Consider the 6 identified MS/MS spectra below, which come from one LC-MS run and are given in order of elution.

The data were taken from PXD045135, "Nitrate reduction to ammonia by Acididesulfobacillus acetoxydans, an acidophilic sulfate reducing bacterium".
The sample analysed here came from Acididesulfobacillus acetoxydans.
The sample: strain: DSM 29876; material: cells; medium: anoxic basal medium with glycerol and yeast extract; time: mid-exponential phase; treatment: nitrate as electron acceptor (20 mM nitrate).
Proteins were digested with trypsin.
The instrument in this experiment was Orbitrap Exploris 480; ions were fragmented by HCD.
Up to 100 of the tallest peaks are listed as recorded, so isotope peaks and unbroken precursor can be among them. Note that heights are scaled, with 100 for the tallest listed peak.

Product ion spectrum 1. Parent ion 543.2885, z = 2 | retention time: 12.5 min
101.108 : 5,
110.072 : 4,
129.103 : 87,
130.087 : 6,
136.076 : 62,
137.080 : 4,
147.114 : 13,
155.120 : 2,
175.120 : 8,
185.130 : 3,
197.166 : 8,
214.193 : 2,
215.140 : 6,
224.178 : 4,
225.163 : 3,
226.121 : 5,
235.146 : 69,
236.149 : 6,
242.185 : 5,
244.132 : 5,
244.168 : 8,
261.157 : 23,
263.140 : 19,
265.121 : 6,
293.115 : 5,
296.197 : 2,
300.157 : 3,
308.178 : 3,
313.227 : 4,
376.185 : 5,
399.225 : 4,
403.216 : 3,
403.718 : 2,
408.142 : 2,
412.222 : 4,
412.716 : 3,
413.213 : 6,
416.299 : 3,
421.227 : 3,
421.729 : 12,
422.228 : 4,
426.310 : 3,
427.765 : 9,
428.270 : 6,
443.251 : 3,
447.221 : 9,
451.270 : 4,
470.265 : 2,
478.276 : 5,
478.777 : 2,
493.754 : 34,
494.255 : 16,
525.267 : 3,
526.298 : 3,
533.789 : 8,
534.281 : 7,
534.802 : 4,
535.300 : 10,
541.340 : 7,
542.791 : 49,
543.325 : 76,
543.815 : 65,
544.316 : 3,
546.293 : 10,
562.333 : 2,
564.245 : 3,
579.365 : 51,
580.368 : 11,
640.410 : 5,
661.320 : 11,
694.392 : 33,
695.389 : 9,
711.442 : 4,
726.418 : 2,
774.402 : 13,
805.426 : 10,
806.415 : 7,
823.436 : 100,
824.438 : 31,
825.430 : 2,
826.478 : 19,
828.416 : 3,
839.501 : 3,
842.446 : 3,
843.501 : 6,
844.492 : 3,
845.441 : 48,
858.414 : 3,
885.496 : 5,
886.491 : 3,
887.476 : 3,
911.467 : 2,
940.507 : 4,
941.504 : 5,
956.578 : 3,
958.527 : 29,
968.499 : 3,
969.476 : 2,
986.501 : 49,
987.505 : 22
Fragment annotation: 147.114 [y1], 416.299 [y3], 579.365 [y4], 694.392 [y5], 823.436 [y6], 412.222 [y6++], 986.501 [y7], 493.754 [y7++], 263.140 [b2], 129.103 [y1-H2O], 130.087 [y1-NH3], 562.333 [y4-NH3], 805.426 [y6-H2O], 806.415 [y6-NH3], 403.216 [y6-H2O++], 969.476 [y7-NH3], 235.146 [a2], 534.281 [p-H2O++], 265.121 [internal-YE-CO], 293.115 [internal-YE], 408.142 [internal-YED], 564.245 [internal-EDYR], 101.108 [immonium K], 136.076 [immonium Y], 137.080 [immonium Y isotope], 236.149 [a2 isotope], 403.718 [y6-H2O++ isotope], 494.255 [y7++ isotope], 580.368 [y4 isotope], 824.438 [y6 isotope], 987.505 [y7 isotope]
Best hit: VYEDYRLK
Confidence in the match: almost certain, 99%
Apparently also in the isolation window: KLALDVADNK (2+, m/z 543.82): 242.185 [b2], 261.157 [y2], 313.227 [b3], 376.185 [y3], 426.310 [b4], 447.221 [y4], 541.340 [b5], 546.293 [y5], 640.410 [b6], 661.320 [y6], 711.442 [b7], 774.402 [y7], 845.441 [y8], 958.527 [y9]

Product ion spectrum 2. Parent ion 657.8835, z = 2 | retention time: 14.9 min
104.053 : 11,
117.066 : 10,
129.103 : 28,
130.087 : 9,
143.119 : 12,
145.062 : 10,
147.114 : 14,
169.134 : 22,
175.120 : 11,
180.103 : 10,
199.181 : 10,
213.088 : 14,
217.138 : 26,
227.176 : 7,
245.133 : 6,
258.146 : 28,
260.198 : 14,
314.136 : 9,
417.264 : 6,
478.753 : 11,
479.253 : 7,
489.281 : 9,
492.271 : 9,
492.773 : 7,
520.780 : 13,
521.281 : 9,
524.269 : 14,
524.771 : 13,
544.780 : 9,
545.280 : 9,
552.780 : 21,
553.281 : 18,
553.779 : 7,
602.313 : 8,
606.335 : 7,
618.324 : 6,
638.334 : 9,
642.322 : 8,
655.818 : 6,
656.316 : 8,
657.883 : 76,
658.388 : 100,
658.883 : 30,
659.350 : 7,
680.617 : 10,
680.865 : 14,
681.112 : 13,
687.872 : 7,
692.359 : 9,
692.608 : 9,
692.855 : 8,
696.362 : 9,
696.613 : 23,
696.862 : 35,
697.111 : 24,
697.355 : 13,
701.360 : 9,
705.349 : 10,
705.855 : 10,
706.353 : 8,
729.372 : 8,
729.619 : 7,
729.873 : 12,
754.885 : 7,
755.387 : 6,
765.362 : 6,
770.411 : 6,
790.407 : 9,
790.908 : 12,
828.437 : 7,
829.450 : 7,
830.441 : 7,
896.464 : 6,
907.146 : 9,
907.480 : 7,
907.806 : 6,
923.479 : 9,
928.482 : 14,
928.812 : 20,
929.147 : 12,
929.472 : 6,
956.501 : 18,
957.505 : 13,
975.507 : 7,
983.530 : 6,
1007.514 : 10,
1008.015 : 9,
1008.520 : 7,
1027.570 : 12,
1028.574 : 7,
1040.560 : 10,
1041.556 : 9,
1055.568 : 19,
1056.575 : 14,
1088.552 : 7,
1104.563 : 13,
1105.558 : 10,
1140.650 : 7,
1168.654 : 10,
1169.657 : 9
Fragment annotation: 147.114 [y1], 260.198 [y2], 417.264 [b3], 828.437 [b7], 956.501 [b8], 478.753 [b8++], 1055.568 [b9], 1168.654 [b10], 129.103 [y1-H2O], 130.087 [y1-NH3], 1027.570 [a9], 657.883 [p++], 479.253 [b8++ isotope], 658.388 [p++ isotope], 957.505 [b8 isotope], 1028.574 [a9 isotope], 1056.575 [b9 isotope], 1169.657 [b10 isotope]
Best hit: LFRPANEQVLK
Confidence in the match: highly likely, 90%
Apparently also in the isolation window: SGIIMPDTAKEKPQEGEVVAVGPGKM(ox)EKGER (5+, m/z 657.54): 145.062 [b2], 175.120 [y1], 258.146 [b3], 489.281 [y4], 618.324 [y5], 765.362 [y6]

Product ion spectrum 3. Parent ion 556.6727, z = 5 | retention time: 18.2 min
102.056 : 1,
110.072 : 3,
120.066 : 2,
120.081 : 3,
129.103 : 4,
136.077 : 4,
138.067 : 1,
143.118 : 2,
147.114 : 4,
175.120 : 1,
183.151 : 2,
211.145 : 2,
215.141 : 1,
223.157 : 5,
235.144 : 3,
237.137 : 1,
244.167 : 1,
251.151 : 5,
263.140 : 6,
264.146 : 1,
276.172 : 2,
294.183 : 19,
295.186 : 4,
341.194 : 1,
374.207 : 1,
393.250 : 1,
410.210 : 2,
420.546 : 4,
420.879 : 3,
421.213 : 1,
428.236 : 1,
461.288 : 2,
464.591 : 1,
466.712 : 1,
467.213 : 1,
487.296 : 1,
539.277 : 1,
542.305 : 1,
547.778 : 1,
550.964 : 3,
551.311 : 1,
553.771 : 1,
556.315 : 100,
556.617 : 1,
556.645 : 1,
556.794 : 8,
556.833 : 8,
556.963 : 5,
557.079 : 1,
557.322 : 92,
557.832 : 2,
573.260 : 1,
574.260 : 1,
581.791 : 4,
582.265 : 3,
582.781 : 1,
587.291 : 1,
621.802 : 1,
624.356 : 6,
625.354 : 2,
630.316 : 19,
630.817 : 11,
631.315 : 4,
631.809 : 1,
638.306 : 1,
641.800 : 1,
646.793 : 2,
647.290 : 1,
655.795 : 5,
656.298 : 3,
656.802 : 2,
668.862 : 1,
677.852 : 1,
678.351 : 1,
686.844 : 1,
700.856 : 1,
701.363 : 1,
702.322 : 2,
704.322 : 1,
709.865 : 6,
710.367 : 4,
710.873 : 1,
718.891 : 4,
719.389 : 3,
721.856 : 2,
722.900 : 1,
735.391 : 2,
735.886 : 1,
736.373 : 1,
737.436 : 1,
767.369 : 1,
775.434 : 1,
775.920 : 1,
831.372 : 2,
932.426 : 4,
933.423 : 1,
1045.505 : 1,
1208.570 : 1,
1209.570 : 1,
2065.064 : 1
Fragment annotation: 175.120 [y1], 581.791 [y10++], 630.316 [y11++], 420.546 [y11+++], 735.391 [y13++], 582.265 [b10++], 655.795 [b11++], 704.322 [b12++], 831.372 [y7-NH3], 621.802 [y11-NH3++], 677.852 [y12-H2O++], 573.260 [b10-H2O++], 646.793 [b11-H2O++], 421.213 [internal-YKE], 102.056 [immonium E], 110.072 [immonium H], 120.081 [immonium F], 136.077 [immonium Y], 420.879 [y11+++ isotope], 630.817 [y11++ isotope], 631.315 [y11++ 2nd isotope], 647.290 [b11-H2O++ isotope], 656.298 [b11++ isotope], 656.802 [b11++ 2nd isotope], 678.351 [y12-H2O++ isotope]
Best hit: FGHYKEGQESFPLPGKEGREEMAR
Confidence in the match: highly likely, 90%
Apparently also in the isolation window: HIPIYLTEDM(ox)VGHK (3+, m/z 556.95): 147.114 [y1], 251.151 [b2], 341.194 [y3], 461.288 [b4], 624.356 [b5], 737.436 [b6], 932.426 [y8], 1045.505 [y9], 1208.570 [y10]

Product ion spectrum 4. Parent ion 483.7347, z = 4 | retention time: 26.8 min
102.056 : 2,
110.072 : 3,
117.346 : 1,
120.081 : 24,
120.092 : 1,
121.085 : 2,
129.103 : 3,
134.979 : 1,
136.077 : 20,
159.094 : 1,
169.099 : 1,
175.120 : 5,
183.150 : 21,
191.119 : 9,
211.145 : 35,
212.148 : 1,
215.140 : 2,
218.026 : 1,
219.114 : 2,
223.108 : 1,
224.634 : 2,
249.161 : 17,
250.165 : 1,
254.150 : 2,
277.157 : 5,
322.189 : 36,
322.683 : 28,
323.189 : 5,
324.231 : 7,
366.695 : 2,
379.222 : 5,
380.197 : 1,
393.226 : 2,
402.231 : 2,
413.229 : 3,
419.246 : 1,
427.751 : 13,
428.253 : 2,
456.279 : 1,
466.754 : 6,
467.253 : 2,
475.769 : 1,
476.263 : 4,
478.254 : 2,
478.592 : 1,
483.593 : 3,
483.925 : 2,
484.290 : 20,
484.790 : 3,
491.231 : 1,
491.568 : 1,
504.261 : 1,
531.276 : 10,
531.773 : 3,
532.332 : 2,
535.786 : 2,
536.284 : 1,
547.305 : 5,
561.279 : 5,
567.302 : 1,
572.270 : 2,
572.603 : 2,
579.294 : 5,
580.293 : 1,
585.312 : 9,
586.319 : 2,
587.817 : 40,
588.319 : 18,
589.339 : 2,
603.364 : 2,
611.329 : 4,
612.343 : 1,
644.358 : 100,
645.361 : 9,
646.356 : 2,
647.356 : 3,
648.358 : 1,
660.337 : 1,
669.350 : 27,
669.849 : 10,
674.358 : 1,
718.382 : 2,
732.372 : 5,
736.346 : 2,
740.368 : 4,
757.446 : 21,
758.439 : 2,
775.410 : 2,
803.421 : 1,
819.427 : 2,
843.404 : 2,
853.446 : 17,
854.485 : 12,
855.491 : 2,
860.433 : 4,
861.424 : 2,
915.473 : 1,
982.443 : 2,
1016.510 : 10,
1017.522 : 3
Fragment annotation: 175.120 [y1], 413.229 [y3], 585.312 [y5], 366.695 [y6++], 803.421 [y7], 736.346 [y12++], 491.231 [y12+++], 219.114 [b2], 567.302 [y5-H2O], 191.119 [a2], 102.056 [immonium E], 110.072 [immonium H], 120.081 [immonium F], 159.094 [immonium W], 121.085 [immonium F isotope], 491.568 [y12+++ isotope], 586.319 [y5 isotope]
Best hit: AFLEHWDETAFTAHTR
Confidence in the match: highly likely, 90%
Apparently also in the isolation window: LPLPAGIMR (2+, m/z 484.29): 211.145 [b2], 324.231 [b3], 419.246 [y3], 547.305 [y5], 644.358 [y6], 757.446 [y7]

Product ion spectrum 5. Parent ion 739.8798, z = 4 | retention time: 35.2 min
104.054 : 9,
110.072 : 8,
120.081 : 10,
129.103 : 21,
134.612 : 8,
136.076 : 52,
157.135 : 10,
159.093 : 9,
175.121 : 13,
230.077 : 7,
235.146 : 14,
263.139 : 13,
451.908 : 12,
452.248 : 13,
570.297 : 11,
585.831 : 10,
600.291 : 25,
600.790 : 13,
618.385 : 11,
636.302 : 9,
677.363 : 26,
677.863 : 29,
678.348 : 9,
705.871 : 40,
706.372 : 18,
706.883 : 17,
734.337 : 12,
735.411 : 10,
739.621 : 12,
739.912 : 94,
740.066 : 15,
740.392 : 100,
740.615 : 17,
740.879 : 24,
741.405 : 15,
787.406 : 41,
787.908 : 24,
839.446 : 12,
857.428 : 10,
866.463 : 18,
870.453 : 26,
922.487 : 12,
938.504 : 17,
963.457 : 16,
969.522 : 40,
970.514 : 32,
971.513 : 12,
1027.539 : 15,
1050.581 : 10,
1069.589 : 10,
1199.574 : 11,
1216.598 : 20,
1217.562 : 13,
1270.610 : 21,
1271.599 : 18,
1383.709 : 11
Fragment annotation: 175.121 [y1], 870.453 [y8], 969.522 [y9], 677.363 [y13++], 451.908 [y13+++], 705.871 [y14++], 787.406 [y15++], 857.428 [b7], 1027.539 [b9], 1199.574 [b11], 600.291 [b11++], 1270.610 [b12], 1383.709 [b13], 1050.581 [y10-H2O], 230.077 [internal-GGD], 235.146 [internal-VY-CO], 263.139 [internal-VY], 110.072 [immonium H], 136.076 [immonium Y], 600.790 [b11++ isotope], 677.863 [y13++ isotope], 706.372 [y14++ isotope], 787.908 [y15++ isotope]
Best hit: TNLEHVYLGGDALYGPSTVVESIAHGTR
Confidence in the match: highly likely, 90%

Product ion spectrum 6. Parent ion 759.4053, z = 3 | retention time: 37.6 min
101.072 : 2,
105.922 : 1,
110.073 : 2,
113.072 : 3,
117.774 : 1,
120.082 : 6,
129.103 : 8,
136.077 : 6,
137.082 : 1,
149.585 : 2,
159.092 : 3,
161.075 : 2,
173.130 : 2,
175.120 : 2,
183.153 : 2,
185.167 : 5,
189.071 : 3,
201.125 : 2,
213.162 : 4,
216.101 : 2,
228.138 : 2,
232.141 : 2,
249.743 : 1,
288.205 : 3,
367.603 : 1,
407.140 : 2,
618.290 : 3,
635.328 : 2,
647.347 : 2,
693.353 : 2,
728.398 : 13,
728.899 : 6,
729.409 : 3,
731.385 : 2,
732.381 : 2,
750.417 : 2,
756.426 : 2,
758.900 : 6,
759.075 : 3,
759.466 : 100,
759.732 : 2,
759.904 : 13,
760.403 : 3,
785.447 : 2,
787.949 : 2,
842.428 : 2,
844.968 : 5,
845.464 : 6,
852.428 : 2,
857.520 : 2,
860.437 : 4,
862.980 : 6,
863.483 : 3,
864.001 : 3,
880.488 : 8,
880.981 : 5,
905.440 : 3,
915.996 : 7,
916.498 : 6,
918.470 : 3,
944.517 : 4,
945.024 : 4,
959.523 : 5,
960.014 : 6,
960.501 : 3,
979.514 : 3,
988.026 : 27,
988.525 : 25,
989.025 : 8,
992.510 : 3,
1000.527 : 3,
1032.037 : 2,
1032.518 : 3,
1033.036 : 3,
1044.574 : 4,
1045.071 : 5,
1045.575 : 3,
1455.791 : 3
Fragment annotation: 175.120 [y1], 787.949 [y13++], 844.968 [y14++], 880.488 [y15++], 915.996 [y16++], 959.523 [y17++], 988.026 [y18++], 1044.574 [y19++], 189.071 [b2], 918.470 [y7-H2O], 750.417 [y12-H2O++], 979.514 [y18-NH3++], 161.075 [a2], 216.101 [internal-GSA], 101.072 [immonium Q], 136.077 [immonium Y], 137.082 [immonium Y isotope], 845.464 [y14++ isotope], 916.498 [y16++ isotope], 988.525 [y18++ isotope], 989.025 [y18++ 2nd isotope], 1045.071 [y19++ isotope], 1045.575 [y19++ 2nd isotope]
Best hit: GMIGSAANGLQALRENIELYR
Confidence in the match: highly likely, 90%